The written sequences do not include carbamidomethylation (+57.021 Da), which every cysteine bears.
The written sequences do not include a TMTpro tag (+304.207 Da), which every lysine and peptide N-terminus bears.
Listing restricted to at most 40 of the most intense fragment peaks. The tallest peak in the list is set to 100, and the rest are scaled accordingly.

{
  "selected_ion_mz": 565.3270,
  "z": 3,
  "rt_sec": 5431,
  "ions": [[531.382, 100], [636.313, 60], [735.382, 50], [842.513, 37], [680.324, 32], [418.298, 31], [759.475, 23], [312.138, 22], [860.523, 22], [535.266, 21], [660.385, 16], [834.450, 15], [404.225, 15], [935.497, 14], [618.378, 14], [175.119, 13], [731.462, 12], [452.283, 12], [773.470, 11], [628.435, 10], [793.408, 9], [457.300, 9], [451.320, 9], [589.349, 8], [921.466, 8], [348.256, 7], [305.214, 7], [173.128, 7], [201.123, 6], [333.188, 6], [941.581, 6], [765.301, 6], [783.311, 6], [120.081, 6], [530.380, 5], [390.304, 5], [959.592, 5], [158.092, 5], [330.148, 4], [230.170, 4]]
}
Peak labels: 175.119 (y1); 333.188 (y3); 404.225 (y4); 535.266 (y5); 636.313 (y6); 735.382 (y7); 834.450 (y8); 935.497 (y9); 418.298 (b1); 531.382 (b2); 628.435 (b3); 759.475 (b4); 860.523 (b5); 959.592 (b6); 158.092 (y1-17); 842.513 (b5-18); 941.581 (b6-18); 390.304 (a1); 173.128 (internal TV-28); 201.123 (internal TV); 312.138 (internal PMT-18); 330.148 (internal PMT); 305.214 (tag ion)
Candidates:
* LLPMTVVTMASAR	0.99
Calculated mass: 1692.9591 Da; Bonds covered: 11 of 12; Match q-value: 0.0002; Residues whose order the peaks leave open: S11-A12
Probably co-isolated: MEDIQLAMVIAR (3+, m/z 565.31): 589.349 (y5); 660.385 (y6); 680.324 (b3); 773.470 (y7); 793.408 (b4); 921.466 (b5)

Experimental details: Biological source: Rattus norvegicus. Protease: trypsin. Spectrometer: Q Exactive HF.